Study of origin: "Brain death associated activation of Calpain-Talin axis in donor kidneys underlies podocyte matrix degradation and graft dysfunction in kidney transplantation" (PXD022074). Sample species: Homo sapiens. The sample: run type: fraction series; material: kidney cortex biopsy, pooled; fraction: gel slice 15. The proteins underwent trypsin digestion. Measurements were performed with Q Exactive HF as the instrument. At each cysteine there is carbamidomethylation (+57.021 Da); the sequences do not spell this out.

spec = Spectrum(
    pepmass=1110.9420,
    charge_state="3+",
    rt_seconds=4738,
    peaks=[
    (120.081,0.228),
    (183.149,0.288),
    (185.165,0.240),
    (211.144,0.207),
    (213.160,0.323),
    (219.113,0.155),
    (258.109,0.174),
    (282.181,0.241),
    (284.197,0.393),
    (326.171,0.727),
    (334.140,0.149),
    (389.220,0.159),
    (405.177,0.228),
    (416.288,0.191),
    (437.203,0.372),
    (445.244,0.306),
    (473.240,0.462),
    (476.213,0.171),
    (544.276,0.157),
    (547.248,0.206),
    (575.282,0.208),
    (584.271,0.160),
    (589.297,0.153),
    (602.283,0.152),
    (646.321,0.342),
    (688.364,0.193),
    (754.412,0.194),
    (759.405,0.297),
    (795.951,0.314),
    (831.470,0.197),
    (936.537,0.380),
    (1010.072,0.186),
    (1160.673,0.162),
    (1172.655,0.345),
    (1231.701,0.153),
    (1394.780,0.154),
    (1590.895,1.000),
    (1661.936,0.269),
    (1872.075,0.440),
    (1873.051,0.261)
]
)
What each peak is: 416.288: y4 | 1160.673: y11 | 1231.701: y12 | 1394.780: y13 | 1590.895: y15 | 795.951: y15++ | 1661.936: y16 | 831.470: y16++ | 1872.075: y18 | 936.537: y18++ | 1010.072: y19++ | 1172.655: y22++ | 213.160: b2 | 284.197: b3 | 688.364: b7 | 759.405: b8 | 185.165: a2 | 183.149: internal PI-CO | 211.144: internal PI | 219.113: internal AF | 258.109: internal ADA | 282.181: internal PIA | 326.171: internal VEP | 334.140: internal FAD | 389.220: internal VAFA | 405.177: internal AFAD | 473.240: internal PIDF | 589.297: internal PVYAAS | 120.081: immonium F
Candidate: IVAFADAAVEPIDFPIAPVYAASMVLKDVGLK, probable, 90%
Modified residues: none | Calculated mass: 3329.7985 Da | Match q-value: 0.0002 | Protein: Acetyl-CoA acetyltransferase, mitochondrial (ACAT1, P24752) | Species: Homo sapiens | Order not fixed by the main ion series: I1-V2, F4-A7, V9-E10, P11-D13, P15-I16, P18-V19, A22-D28, V29-K32